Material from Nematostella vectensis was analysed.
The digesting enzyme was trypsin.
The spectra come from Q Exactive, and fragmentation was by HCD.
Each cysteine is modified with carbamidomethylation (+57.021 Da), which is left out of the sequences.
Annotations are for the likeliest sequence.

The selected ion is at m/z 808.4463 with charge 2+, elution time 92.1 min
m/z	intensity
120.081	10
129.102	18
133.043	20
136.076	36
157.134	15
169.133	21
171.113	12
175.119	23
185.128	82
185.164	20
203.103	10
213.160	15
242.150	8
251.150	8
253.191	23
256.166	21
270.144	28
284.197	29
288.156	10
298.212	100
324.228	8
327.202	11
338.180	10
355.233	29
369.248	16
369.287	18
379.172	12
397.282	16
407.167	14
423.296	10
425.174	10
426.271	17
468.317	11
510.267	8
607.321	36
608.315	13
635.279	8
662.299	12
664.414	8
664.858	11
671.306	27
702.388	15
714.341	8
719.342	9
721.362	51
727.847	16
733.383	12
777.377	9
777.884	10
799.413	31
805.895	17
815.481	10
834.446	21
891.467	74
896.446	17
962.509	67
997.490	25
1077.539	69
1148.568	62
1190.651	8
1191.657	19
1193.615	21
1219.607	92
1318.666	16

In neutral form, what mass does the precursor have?
It comes to 1614.878 Da, via (m/z − 1.00728) × 2.

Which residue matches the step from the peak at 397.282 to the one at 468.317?
Measured gap 71.035 versus residue mass 71.037: a match to alanine (A).

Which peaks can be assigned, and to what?
175.119 (y1+), 338.180 (y2+), 510.267 (y4+), 607.321 (y5+), 721.362 (y6+), 834.446 (y7+), 891.467 (y8+), 962.509 (y9+), 1077.539 (y10+), 1148.568 (y11+), 1219.607 (y12+), 1318.666 (y13+), 185.128 (b2+), 298.212 (b3+), 397.282 (b4+), 468.317 (b5+), 157.134 (a2+), 369.287 (a4+), 171.113 (int. VA), 185.164 (int. LV-CO), 213.160 (int. LV), 242.150 (int. VAA), 270.144 (int. PAT), 284.197 (int. ALV), 355.233 (int. ALVA), 136.076 (imm(Y))

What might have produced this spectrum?
LALVAADAGINPATYR
Confidence: 99%

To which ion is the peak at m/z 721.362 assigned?
m/z 721.362: y6+, the last 6 residues (NPATYR), charge 1+.